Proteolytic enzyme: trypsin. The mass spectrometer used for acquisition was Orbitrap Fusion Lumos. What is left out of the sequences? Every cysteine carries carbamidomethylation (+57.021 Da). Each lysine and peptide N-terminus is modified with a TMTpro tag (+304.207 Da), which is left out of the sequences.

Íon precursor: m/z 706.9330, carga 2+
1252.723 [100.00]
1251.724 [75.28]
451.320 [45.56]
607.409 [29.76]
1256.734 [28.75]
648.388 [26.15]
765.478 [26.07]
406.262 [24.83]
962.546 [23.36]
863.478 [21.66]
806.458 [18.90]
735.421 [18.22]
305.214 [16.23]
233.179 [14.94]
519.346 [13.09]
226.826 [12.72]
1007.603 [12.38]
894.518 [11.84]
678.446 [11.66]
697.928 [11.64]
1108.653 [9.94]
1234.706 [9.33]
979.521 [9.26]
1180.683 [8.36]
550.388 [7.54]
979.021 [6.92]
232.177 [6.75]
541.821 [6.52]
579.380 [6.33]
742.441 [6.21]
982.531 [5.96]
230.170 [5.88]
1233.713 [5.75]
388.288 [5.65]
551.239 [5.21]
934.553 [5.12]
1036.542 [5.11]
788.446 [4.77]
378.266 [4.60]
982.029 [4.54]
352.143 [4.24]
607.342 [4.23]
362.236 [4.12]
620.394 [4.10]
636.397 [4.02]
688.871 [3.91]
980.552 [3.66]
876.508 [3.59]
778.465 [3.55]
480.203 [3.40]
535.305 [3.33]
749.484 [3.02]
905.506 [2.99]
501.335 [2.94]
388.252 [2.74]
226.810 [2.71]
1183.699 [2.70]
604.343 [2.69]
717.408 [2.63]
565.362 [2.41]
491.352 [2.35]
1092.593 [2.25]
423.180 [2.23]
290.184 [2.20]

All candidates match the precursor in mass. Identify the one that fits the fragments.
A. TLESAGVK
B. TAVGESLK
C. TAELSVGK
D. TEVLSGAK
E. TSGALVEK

Answer: A

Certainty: 0.99
Interpreted peaks:
mz,ion
305.214,tag ion
378.266,a1
406.262,b1
451.320,y1
491.352,a2
501.335,b2-H2O
519.346,b2
550.388,y2
607.409,y3
620.394,a3
648.388,b3
678.446,y4
697.928,prec-H2O++
717.408,b4-H2O
735.421,b4
765.478,y5
778.465,a5
788.446,b5-H2O
806.458,b5
863.478,b6
876.508,y6-H2O
894.518,y6
934.553,a7
962.546,b7
1007.603,y7